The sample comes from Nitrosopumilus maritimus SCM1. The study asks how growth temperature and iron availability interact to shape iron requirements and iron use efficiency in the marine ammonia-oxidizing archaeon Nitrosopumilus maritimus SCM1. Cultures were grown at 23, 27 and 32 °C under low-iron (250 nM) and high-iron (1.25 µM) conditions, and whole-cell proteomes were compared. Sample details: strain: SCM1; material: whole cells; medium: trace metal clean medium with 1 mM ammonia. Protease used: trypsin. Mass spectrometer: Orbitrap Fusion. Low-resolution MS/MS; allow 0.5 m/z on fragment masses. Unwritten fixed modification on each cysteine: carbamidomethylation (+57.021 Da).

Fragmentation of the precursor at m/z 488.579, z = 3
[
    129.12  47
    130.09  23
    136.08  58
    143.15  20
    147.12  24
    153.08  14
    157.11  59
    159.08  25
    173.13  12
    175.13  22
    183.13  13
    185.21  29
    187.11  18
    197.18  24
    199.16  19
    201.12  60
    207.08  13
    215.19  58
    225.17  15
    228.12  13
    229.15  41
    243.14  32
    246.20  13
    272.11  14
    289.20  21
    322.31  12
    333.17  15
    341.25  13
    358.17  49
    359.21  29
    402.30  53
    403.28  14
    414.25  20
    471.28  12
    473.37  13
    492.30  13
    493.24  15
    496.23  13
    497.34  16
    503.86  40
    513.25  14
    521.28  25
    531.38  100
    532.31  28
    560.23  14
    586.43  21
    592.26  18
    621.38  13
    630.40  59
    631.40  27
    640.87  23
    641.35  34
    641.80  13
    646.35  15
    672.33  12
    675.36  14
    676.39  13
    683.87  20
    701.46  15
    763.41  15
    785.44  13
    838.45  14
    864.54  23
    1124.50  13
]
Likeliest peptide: ELPMEYAVELNR, probability 99%
Bond coverage: 10 of 11; Protein match: FeS assembly protein SufB (Nmar_0495, A9A1A5); Protein's organism: Nitrosopumilus maritimus; Neutral mass: 1462.715 Da
Marked peaks: 136.08 = imm. Y; 157.11 = y1-H2O+; 175.13 = y1+; 215.19 = a2+; 225.17 = b2-H2O+; 243.14 = b2+; 289.20 = y2+; 322.31 = b3-H2O+; 402.30 = y3+; 403.28 = y3+ iso1; 471.28 = b4+; 497.34 = y8++; 531.38 = y4+; 532.31 = y4+ iso1; 630.40 = y5+; 631.40 = y5+ iso1; 701.46 = y6+; 763.41 = b6+; 864.54 = y7+; 1124.50 = y9+